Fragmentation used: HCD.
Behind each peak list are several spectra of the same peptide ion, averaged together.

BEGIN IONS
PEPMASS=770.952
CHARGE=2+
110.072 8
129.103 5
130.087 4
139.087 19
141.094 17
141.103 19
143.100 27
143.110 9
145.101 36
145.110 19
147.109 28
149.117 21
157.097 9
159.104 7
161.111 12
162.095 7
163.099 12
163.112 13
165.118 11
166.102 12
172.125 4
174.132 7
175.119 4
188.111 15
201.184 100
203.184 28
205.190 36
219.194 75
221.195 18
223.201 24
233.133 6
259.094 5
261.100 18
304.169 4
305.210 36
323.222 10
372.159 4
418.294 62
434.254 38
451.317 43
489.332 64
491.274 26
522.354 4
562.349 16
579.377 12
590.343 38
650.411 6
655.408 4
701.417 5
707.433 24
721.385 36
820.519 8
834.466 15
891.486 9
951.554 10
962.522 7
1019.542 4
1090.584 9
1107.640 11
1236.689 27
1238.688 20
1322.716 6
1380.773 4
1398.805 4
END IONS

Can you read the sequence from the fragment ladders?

A precursor at m/z 770.952 with charge 2+ means a neutral mass of 1539.889 Da.

y ladder, starting at 19.018 for water plus a proton, read from the C-terminus:
y1 451.317: +432.299 = K(+304.21)
y2 522.354: +71.037 = A
y3 579.377: +57.023 = G
y4 650.411: +71.034 = A
y5 707.433: +57.022 = G
y6 820.519: +113.086 = L/I
y7 951.554: +131.035 = M
y ion 1107.640: +156.086 = a gap (could be R, or G + V, in either order)
Last y ion to MH+: 433.26 = E with the terminal +304.21

b ions in order from the N-terminus, measured from a proton (1.007):
b1 434.254: +433.247 = E with the terminal +304.21
b2 491.274: +57.020 = G
b3 590.343: +99.069 = V
b4 721.385: +131.042 = M
b5 834.466: +113.081 = L/I
b6 891.486: +57.020 = G
b7 962.522: +71.036 = A
b8 1019.542: +57.020 = G
b9 1090.584: +71.042 = A
Spacing between the final b ion and MH+ minus water: 432.30 = K(+304.21)

The peptide [iTRAQ8plex]-EGVMIGAGAK[iTRAQ8plex] is the match, with a theoretical mass of 1539.890 Da. Caveat: nothing in these steps tells L from I.

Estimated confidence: firm, 99%
Annotation: 451.317 (y1) | 522.354 (y2) | 579.377 (y3) | 650.411 (y4) | 707.433 (y5) | 820.519 (y6) | 951.554 (y7) | 1107.640 (y9) | 434.254 (b1) | 491.274 (b2) | 590.343 (b3) | 721.385 (b4) | 834.466 (b5) | 891.486 (b6) | 962.522 (b7) | 1019.542 (b8) | 1090.584 (b9) | 562.349 (a3) | 305.210 (whole tag)